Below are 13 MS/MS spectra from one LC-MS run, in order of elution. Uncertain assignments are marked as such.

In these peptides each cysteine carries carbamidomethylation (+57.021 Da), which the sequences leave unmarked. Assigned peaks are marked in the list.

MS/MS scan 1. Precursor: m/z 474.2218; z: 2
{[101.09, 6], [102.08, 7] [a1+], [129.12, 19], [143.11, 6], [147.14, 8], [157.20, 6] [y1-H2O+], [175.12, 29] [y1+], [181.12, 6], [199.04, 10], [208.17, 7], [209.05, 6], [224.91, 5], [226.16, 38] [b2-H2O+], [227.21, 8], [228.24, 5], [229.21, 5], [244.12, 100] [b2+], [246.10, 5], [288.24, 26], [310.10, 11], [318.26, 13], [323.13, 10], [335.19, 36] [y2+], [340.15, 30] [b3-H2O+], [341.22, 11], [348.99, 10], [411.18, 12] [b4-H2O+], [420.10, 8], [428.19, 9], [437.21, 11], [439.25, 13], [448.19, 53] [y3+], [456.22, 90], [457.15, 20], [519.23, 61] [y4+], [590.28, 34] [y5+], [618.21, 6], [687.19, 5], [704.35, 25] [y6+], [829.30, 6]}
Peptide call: ENNAAICR (0.99)
Calculated mass: 946.4291 Da; Precursor error: -0.0 ppm; Cleavages seen: 6 of 7; Precursor neutral mass: 946.429 Da

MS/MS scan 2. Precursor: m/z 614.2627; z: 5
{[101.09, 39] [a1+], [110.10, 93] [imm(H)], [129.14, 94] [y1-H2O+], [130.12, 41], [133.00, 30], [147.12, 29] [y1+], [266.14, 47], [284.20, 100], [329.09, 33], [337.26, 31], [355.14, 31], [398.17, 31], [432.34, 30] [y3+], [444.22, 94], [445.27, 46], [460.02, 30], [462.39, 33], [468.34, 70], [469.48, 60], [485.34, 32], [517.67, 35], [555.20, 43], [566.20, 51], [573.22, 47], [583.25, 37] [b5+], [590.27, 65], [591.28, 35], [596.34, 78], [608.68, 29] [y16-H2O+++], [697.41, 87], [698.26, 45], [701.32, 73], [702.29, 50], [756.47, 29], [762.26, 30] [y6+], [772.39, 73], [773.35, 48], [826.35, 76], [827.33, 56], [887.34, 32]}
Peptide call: QTEHSPEDAACGPGHICSEQNTNDREK (0.60)
Precursor neutral mass: 3066.277 Da

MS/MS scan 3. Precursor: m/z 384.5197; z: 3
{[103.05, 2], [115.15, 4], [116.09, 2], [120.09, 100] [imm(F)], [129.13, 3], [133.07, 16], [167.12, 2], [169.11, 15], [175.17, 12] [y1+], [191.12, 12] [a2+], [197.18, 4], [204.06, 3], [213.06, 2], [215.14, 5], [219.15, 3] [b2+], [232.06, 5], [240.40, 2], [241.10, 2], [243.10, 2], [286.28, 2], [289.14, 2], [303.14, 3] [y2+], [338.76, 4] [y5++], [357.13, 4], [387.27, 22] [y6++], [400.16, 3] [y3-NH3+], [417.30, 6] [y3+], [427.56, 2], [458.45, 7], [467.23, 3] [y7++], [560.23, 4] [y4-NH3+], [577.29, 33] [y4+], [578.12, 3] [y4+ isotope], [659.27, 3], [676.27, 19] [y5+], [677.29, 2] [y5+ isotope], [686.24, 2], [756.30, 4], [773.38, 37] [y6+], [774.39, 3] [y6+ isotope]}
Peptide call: FACPVCNKR (0.99)
Calculated mass: 1150.5376 Da; Precursor error: -0.3 ppm; Cleavages seen: 7 of 8; Precursor neutral mass: 1150.537 Da

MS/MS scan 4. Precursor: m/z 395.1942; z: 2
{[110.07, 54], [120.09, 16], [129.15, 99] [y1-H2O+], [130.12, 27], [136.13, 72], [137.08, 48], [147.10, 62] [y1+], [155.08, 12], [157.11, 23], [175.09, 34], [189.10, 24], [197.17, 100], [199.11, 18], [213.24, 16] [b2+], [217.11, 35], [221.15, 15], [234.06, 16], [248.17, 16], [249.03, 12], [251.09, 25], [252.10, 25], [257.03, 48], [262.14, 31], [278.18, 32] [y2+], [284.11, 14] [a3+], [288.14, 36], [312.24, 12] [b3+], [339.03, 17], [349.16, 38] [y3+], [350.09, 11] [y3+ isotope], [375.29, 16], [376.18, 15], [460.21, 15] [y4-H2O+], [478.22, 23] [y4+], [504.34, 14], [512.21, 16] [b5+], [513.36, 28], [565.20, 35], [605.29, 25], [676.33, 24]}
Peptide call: [Gln->pyro-Glu]-QTVEAMK (0.99)
Calculated mass: 788.3738 Da; Precursor error: +0.0 ppm; Cleavages seen: 5 of 6; Precursor neutral mass: 788.374 Da

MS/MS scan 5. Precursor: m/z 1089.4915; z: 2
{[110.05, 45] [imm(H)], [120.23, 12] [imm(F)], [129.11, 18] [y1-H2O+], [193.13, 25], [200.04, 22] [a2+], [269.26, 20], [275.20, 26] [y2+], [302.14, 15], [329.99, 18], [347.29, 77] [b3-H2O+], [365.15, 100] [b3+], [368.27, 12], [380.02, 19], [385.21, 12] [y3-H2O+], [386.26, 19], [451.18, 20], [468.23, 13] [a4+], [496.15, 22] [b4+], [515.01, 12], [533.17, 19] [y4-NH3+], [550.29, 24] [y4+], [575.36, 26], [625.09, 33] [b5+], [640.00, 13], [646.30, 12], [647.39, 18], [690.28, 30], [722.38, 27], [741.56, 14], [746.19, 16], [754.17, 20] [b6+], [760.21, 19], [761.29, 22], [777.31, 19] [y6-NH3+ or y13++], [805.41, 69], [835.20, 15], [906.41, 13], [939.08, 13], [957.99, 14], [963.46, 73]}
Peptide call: NLHMEENTGETKDEFQQK (0.90)
Calculated mass: 2176.9695 Da; Precursor error: -0.5 ppm; Cleavages seen: 6 of 17; Precursor neutral mass: 2176.968 Da

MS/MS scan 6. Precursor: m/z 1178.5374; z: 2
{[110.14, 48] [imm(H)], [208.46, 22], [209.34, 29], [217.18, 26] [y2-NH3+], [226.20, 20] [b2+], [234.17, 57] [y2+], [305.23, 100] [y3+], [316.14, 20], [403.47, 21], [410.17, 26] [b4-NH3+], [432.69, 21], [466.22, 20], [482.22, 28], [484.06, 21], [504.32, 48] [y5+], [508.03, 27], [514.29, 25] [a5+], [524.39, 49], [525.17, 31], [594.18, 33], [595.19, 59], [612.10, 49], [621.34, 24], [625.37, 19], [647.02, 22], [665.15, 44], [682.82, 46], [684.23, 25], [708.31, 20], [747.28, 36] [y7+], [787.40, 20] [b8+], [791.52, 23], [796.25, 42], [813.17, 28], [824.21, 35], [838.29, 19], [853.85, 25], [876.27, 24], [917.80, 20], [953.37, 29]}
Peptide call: QPSNDSASVELNHTENEAQASK (0.90)
Calculated mass: 2355.0575 Da; Precursor error: +1.2 ppm; Cleavages seen: 6 of 21; Precursor neutral mass: 2355.060 Da

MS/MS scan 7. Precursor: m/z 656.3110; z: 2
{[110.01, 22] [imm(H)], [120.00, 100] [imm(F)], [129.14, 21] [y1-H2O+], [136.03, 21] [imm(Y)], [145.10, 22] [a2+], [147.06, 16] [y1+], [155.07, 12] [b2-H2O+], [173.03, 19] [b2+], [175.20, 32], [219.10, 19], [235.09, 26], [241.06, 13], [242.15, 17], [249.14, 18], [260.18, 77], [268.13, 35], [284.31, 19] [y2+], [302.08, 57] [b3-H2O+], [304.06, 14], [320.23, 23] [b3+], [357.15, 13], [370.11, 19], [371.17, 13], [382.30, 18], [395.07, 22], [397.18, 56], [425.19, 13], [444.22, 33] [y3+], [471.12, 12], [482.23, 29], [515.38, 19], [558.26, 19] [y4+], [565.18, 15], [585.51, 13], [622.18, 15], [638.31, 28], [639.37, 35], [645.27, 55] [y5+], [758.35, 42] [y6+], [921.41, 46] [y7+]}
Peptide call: ATFAYISNCHK (0.99)
Calculated mass: 1310.6078 Da; Precursor error: -0.2 ppm; Cleavages seen: 9 of 10; Precursor neutral mass: 1310.607 Da

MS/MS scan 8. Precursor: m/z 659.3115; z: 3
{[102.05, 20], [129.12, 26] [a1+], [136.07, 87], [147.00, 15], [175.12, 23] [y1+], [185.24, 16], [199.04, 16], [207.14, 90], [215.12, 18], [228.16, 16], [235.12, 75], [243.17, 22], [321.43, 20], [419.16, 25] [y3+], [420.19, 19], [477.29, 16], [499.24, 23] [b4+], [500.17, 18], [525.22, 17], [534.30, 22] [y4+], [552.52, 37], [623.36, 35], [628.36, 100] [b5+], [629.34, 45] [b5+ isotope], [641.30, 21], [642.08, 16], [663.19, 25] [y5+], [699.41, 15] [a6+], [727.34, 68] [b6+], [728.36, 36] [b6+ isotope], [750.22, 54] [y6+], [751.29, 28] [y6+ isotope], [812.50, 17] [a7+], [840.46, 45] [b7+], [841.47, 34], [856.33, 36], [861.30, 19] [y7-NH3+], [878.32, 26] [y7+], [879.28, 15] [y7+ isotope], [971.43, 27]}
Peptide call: RTIQEVLEEQSEDEDR (0.99)
Calculated mass: 1974.9130 Da; Precursor error: -0.2 ppm; Cleavages seen: 10 of 15; Precursor neutral mass: 1974.913 Da

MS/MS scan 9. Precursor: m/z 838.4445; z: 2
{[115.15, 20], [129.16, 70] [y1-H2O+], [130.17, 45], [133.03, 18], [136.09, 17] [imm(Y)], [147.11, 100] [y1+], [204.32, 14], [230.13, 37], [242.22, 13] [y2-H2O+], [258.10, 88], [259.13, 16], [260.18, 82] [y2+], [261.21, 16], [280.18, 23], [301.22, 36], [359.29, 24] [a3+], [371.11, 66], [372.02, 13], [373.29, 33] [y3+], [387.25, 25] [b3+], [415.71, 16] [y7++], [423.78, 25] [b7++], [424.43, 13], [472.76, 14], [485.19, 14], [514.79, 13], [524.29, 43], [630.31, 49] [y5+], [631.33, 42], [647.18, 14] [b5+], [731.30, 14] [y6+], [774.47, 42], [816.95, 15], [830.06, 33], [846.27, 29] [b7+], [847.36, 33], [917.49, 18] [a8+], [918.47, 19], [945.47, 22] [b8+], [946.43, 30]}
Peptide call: ETRPYQAVTPCILK (0.99)
Calculated mass: 1674.8763 Da; Precursor error: -1.1 ppm; Cleavages seen: 8 of 13; Precursor neutral mass: 1674.874 Da

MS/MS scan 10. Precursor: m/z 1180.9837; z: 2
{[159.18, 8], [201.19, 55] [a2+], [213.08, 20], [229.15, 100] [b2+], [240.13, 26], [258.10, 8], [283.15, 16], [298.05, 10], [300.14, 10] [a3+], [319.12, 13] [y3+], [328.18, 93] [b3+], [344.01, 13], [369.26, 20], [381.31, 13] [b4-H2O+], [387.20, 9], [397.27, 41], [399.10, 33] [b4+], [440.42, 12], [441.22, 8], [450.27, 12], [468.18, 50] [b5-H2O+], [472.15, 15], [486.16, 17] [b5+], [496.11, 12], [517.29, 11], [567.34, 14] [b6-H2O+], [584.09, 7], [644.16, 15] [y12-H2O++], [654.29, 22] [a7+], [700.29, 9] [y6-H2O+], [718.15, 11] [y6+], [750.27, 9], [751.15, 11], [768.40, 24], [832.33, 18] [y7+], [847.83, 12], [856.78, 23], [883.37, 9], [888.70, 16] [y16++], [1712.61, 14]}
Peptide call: DLVASVPDMQGDGEDNHM[Oxidation]DGDK (0.85)
Calculated mass: 2359.9533 Da; Precursor error: -0.2 ppm; Cleavages seen: 8 of 21; Precursor neutral mass: 2359.953 Da

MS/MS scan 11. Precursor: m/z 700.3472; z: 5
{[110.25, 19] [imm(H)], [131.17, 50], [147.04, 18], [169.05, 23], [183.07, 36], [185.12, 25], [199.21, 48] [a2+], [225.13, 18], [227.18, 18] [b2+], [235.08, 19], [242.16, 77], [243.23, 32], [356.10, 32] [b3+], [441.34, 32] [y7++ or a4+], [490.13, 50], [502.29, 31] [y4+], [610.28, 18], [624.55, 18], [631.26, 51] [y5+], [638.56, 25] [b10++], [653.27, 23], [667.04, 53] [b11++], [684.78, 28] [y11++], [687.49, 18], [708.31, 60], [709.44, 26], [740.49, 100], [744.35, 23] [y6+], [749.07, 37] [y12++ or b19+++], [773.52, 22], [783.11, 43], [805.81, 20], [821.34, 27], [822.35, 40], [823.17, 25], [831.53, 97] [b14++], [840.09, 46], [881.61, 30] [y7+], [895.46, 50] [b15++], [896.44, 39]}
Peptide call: IIELCHQFPHGITDQVIQNEM[Oxidation]PHIEAQQR (0.99)
Calculated mass: 3496.6980 Da; Precursor error: +0.5 ppm; Cleavages seen: 11 of 28; Precursor neutral mass: 3496.700 Da

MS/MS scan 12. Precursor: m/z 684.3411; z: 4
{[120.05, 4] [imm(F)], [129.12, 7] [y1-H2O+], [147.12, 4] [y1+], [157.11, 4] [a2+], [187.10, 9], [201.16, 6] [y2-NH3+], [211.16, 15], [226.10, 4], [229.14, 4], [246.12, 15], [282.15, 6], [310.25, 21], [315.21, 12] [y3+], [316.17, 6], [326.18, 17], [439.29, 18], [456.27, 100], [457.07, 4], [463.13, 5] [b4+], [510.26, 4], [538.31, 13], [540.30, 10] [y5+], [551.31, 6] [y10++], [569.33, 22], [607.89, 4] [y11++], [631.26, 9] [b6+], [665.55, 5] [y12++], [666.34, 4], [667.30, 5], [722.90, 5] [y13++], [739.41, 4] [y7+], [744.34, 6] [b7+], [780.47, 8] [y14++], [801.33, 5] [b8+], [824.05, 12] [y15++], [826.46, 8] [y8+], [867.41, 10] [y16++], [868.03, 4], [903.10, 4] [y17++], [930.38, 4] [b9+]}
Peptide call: SPMFPALGEASSDDDLFQSAKPKPAK (0.99)
Calculated mass: 2733.3320 Da; Precursor error: +1.2 ppm; Cleavages seen: 17 of 25; Precursor neutral mass: 2733.335 Da

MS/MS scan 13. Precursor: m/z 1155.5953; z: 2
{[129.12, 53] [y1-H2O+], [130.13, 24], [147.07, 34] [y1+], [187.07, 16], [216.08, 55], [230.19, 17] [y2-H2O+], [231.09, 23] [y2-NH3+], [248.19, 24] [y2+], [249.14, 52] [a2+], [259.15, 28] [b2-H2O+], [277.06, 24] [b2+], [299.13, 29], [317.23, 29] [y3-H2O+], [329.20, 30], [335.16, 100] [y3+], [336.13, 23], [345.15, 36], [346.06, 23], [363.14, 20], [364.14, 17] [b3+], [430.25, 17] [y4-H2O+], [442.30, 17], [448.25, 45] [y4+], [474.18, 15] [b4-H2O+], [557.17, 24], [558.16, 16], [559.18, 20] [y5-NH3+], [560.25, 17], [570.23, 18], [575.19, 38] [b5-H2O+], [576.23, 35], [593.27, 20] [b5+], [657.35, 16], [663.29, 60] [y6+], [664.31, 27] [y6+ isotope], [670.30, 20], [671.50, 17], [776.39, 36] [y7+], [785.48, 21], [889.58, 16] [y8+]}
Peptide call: EFSQTLENEKNTLLSQISTK (0.99)
Calculated mass: 2309.1751 Da; Precursor error: +0.4 ppm; Cleavages seen: 10 of 19; Precursor neutral mass: 2309.176 Da

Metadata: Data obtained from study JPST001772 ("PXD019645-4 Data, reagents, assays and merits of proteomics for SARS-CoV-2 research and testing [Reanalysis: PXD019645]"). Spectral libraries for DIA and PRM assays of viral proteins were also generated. Protease used: trypsin. Acquisition was done on Orbitrap Fusion Lumos. Expect fragment mass errors of up to 0.5 m/z.